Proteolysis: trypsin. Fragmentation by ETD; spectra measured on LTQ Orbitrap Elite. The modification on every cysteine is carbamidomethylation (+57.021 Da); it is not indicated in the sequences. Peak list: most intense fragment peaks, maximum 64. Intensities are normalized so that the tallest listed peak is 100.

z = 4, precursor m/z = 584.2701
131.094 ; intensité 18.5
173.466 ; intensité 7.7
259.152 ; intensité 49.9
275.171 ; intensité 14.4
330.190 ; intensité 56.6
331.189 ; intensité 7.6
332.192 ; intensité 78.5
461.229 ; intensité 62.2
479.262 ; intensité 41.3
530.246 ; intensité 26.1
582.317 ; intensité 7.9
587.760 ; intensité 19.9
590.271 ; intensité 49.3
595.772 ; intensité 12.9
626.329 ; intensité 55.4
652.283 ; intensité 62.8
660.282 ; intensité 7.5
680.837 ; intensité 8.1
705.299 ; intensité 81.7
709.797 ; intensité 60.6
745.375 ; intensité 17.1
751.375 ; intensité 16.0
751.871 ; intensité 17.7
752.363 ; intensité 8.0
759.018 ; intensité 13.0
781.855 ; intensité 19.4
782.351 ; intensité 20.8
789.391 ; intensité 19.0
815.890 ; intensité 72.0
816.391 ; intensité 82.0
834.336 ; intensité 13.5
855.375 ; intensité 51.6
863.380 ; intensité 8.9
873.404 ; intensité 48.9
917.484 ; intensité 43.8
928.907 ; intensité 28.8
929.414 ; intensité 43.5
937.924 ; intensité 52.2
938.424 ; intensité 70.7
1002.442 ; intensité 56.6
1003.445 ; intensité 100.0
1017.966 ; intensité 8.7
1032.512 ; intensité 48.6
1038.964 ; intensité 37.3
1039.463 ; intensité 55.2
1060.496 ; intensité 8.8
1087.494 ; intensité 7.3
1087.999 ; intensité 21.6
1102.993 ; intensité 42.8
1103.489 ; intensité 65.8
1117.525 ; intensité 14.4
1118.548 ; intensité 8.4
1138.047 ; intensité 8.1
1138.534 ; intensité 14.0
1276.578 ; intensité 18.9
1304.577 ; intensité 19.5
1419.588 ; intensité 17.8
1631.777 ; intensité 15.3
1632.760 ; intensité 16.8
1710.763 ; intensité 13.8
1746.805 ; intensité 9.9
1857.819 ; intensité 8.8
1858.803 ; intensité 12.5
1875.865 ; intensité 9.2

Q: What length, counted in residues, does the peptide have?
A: 20 amino acid residues.

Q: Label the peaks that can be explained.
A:
ion	m/z
z1	131.094
z2	259.152
c3	275.171
z3	330.190
c4	332.192
z4	461.229
c5	479.262
z9^2	530.246
z10^2	587.760
z5	590.271
c6	626.329
z11^2	652.283
z6	705.299
z12^2	709.797
c13^2	751.375
c13^2 iso1	751.871
c7	789.391
c14^2	815.890
c14^2 iso1	816.391
z7	834.336
z14^2	855.375
c15^2	873.404
c8	917.484
z15^2	928.907
z15^2 iso1	929.414
c16^2	937.924
c16^2 iso1	938.424
z16^2	1002.442
c17^2	1003.445
c9	1032.512
c18^2	1038.964
c18^2 iso1	1039.463
z9+1	1060.496
z18^2	1087.494
c19^2	1102.993
c19^2 iso1	1103.489
c11	1276.578
z12+1	1419.588
z15+1	1857.819

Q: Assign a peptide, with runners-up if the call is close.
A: SGLGFFYKDEDKPEDEMAQK, 99%